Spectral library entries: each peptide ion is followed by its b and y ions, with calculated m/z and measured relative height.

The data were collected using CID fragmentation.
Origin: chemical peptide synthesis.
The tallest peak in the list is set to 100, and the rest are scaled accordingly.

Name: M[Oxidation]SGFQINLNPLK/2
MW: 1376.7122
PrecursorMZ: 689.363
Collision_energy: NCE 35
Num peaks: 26
235.0747 18 b2
260.1969 3 y2
292.0962 12 b3
349.7134 1 y6++
357.2496 66 y3
406.2554 1 y7++
439.1646 17 b4
470.2847 2 y8++
471.2926 55 y4
543.8190 4 y9++
567.2231 23 b5
572.3297 5 y10++
584.3766 26 y5
615.8457 3 y11++
680.3073 100 b6
698.4196 91 y6
794.3502 12 b7
811.5036 86 y7
907.4342 26 b8
939.5622 75 y8
1021.4772 46 b9
1086.6306 26 y9
1118.5299 3 b10
1143.6521 40 y10
1230.6841 6 y11
1231.6140 16 b11

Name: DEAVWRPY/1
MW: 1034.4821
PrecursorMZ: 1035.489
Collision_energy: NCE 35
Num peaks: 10
316.1139 5 b3
415.1823 4 b4
435.2350 2 y3
601.2617 4 b5
621.3143 3 y4
720.3828 2 y5
757.3628 34 b6
791.4199 56 y6
854.4155 16 b7
920.4625 100 y7

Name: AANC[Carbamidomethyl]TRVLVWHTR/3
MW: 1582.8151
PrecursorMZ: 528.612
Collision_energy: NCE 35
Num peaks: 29
175.1190 13 y1
207.1164 2 y3++
257.1244 5 b3
276.1666 14 y2
300.1561 19 y4++
337.6556 8 b6++
349.6903 5 y5++
387.1898 13 b7++
406.2323 9 y6++
413.2256 34 y3
417.1551 7 b4
443.7318 32 b8++
493.2660 21 b9++
518.2028 14 b5
584.3409 20 y9++
586.3057 6 b10++
599.3049 52 y4
654.8351 9 b11++
664.3562 25 y10++
674.3039 9 b6
698.3733 40 y5
705.3589 7 b12++
721.3777 100 y11++
773.3723 19 b7
811.4573 17 y6
886.4564 14 b8
910.5258 35 y7
985.5248 14 b9
1171.6041 1 b10

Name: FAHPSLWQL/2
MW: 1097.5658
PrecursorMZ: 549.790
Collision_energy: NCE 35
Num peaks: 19
219.1128 1 b2
227.1159 1 b4++
260.1605 5 y2
327.1739 1 b6++
356.1717 5 b3
420.2136 12 b7++
440.7374 1 y7++
446.2398 4 y3
453.2245 1 b4
484.2429 100 b8++
540.2565 12 b5
559.3239 1 y4
646.3559 1 y5
653.3406 11 b6
743.4086 5 y6
839.4199 20 b7
880.4676 1 y7
951.5047 1 y8
967.4785 9 b8

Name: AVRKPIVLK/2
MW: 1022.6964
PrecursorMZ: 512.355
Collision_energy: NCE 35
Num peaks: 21
147.1128 9 y1
171.1128 4 b2
228.1581 1 b4++
260.1969 63 y2
276.6844 1 b5++
285.2047 1 y5++
327.2139 6 b3
333.2265 6 b6++
359.2653 33 y3
382.7607 29 b7++
427.3027 7 y7++
439.3027 100 b8++
455.3089 23 b4
472.3493 25 y4
552.3616 1 b5
569.4021 6 y5
665.4457 26 b6
697.4971 6 y6
764.5141 52 b7
853.5982 1 y7
877.5982 52 b8

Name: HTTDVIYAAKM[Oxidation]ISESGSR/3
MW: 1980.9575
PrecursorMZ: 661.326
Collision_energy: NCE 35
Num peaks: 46
228.0979 4 b4++
239.1139 12 b2
262.1510 4 y2
268.1272 3 y5++
319.1725 5 y3
334.1741 3 b6++
340.1616 2 b3
368.1852 9 y7++
406.2045 35 y4
415.7058 7 b7++
441.7029 23 y8++
451.2243 10 b8++
455.1885 11 b4
486.7429 4 b9++
505.7504 19 y9++
535.2471 14 y5
541.2690 19 y10++
554.2569 47 b5
576.7875 16 y11++
622.2791 56 y6
624.3081 14 b11++
667.3409 10 b6
680.8501 6 b12++
714.8612 4 y13++
724.3661 4 b13++
735.3632 39 y7
764.3954 19 y14++
788.8875 11 b14++
821.9089 12 y15++
830.4043 18 b7
860.9142 26 b16++
872.4327 92 y16++
882.3986 62 y8
901.4414 16 b8
904.4302 6 b17++
922.9565 100 y17++
972.4785 31 b9
1010.4935 9 y9
1081.5306 10 y10
1100.5735 9 b10
1152.5677 8 y11
1315.6311 4 y12
1360.6930 1 b12
1428.7151 1 y13
1447.7250 1 b13
1527.7836 1 y14

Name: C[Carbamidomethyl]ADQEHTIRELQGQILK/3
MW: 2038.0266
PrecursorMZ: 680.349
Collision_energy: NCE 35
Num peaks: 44
232.0750 5 b2
251.1734 1 y4++
260.1969 5 y2
347.1020 11 b3
371.1347 1 b6++
373.2809 2 y3
400.2554 2 y7++
421.6585 1 b7++
464.7767 1 y8++
475.1606 3 b4
478.2005 1 b8++
501.3395 2 y4
542.8273 19 y9++
556.2511 9 b9++
558.3610 13 y5
599.3693 16 y10++
604.2031 6 b5
620.7724 7 b10++
649.8932 24 y11++
686.4196 4 y6
718.4226 49 y12++
741.2621 11 b6
741.3437 11 b12++
769.8544 5 b13++
782.9439 31 y13++
799.5036 6 y7
833.8837 38 b14++
842.3098 4 b7
846.9732 41 y14++
890.4258 41 b15++
904.4867 100 y15++
928.5462 4 y8
940.0052 11 y16++
946.9678 33 b16++
955.3938 6 b8
1084.6473 1 y9
1111.4949 1 b9
1197.7313 1 y10
1240.5375 1 b10
1353.6216 1 b11
1435.8380 1 y12
1481.6802 1 b12
1538.7017 1 b13
1666.7603 1 b14

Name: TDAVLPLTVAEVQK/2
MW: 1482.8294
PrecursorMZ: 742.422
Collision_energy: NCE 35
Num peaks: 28
217.0819 2 b2
275.1714 1 y2
288.1190 7 b3
374.2398 2 y3
387.1874 14 b4
492.7899 1 y9++
500.2715 30 b5
503.2824 8 y4
549.3319 4 y10++
574.3195 6 y5
597.3243 1 b6
598.8661 1 y11++
634.3846 2 y12++
673.3879 5 y6
691.8981 1 y13++
710.4083 3 b7
774.4356 4 y7
811.4560 2 b8
887.5197 1 y8
910.5244 3 b9
981.5615 4 b10
984.5724 100 y9
1097.6565 26 y10
1110.6041 2 b11
1196.7249 2 y11
1209.6725 1 b12
1267.7620 1 y12
1337.7311 2 b13

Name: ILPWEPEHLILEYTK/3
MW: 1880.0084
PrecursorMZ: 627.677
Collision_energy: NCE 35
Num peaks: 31
227.1754 6 b2
248.1605 1 y2
324.2282 1 b3
327.1789 1 y5++
383.7209 1 y6++
411.2238 1 y3
440.2629 1 y7++
501.7558 1 b8++
508.7924 1 y8++
510.3075 1 b4
540.2664 1 y4
558.2979 1 b9++
573.3137 1 y9++
614.8398 1 b10++
621.8401 1 y10++
639.3501 1 b5
653.3505 1 y5
671.3819 1 b11++
686.3614 1 y11++
736.4028 1 b6
766.4345 1 y6
779.4010 2 y12++
827.9274 100 y13++
865.4454 1 b7
879.5186 1 y7
884.4694 1 y14++
1002.5043 1 b8
1016.5775 1 y8
1115.5884 1 b9
1242.6729 1 y10
1371.7155 1 y11

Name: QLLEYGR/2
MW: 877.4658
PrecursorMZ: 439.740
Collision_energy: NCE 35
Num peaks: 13
175.1190 1 y1
232.1404 38 y2
242.1499 12 b2
262.6268 1 y4++
319.1689 28 y5++
355.2340 6 b3
395.2037 100 y3
484.2766 2 b4
524.2463 52 y4
637.3304 34 y5
647.3399 1 b5
704.3614 1 b6
750.4145 2 y6

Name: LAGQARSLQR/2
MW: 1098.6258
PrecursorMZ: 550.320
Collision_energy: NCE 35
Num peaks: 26
175.1190 26 y1
185.1284 17 b2
242.1499 5 b3
299.1770 1 b6++
303.1775 6 y2
330.2010 2 y5++
342.6930 3 b7++
365.7196 5 y6++
370.2085 5 b4
399.2350 3 b8++
416.2616 9 y3
429.7488 7 y7++
441.2456 19 b5
458.2596 22 y8++
463.2643 6 b9++
493.7781 23 y9++
503.2936 40 y4
597.3467 18 b6
659.3947 2 y5
684.3787 8 b7
730.4318 3 y6
797.4628 24 b8
858.4904 1 y7
915.5119 2 y8
925.5214 100 b9
986.5490 1 y9

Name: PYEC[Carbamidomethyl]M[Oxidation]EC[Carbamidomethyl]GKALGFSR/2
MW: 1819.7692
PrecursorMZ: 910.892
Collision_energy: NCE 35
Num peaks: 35
261.1234 3 b2
262.1510 4 y2
390.1660 12 b3
409.2194 10 y3
466.2408 63 y4
498.2582 1 y9++
550.1966 11 b4
579.3250 54 y5
586.2145 1 b9++
621.7330 1 b10++
636.2972 3 y11++
650.3621 100 y6
678.2751 1 b11++
697.2320 5 b5
716.3125 51 y12++
778.4570 14 y7
780.8338 60 y13++
823.8360 2 b14++
826.2746 19 b6
835.4785 51 y8
862.3655 36 y14++
986.3052 8 b7
995.5091 54 y9
1043.3267 5 b8
1124.5518 33 y10
1171.4216 36 b9
1242.4587 18 b10
1271.5872 15 y11
1355.5428 30 b11
1412.5643 5 b12
1431.6178 16 y12
1559.6327 8 b13
1560.6604 15 y13
1646.6648 5 b14
1723.7236 1 y14

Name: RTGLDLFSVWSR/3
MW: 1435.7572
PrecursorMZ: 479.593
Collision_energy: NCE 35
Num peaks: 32
158.0924 1 b3++
175.1190 4 y1
214.6344 1 b4++
224.6188 1 y3++
258.1561 1 b2
262.1510 16 y2
272.1479 1 b5++
274.1530 7 y4++
315.1775 1 b3
317.6690 15 y5++
328.6899 8 b6++
391.2032 19 y6++
402.2242 49 b7++
428.2616 2 b4
445.7402 30 b8++
448.2303 100 y3
495.2744 27 b9++
505.2587 1 y8++
543.2885 21 b5
547.2987 19 y4
561.8007 1 y9++
588.3140 20 b10++
590.3115 6 y10++
631.8300 12 b11++
634.3307 47 y5
640.8353 1 y11++
656.3726 29 b6
781.3992 7 y6
803.4410 13 b7
890.4730 5 b8
894.4832 1 y7
989.5414 2 b9

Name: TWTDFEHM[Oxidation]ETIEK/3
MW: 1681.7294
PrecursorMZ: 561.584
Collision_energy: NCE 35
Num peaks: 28
195.1234 1 y3++
276.1554 1 y2
288.1343 12 b2
310.1685 1 y5++
383.6862 1 y6++
389.1819 1 b3
389.2395 1 y3
452.2157 1 y7++
459.1931 1 b7++
490.2871 1 y4
504.2089 1 b4
516.7369 21 y8++
590.2712 3 y9++
597.2321 1 b9++
619.3297 1 y5
647.7846 7 y10++
651.2773 1 b5
698.3085 100 y11++
704.2979 1 b11++
766.3651 1 y6
768.8192 10 b12++
780.3199 1 b6
791.3481 3 y12++
903.4241 1 y7
917.3788 1 b7
1032.4667 1 y8
1179.5350 1 y9
1193.4568 1 b9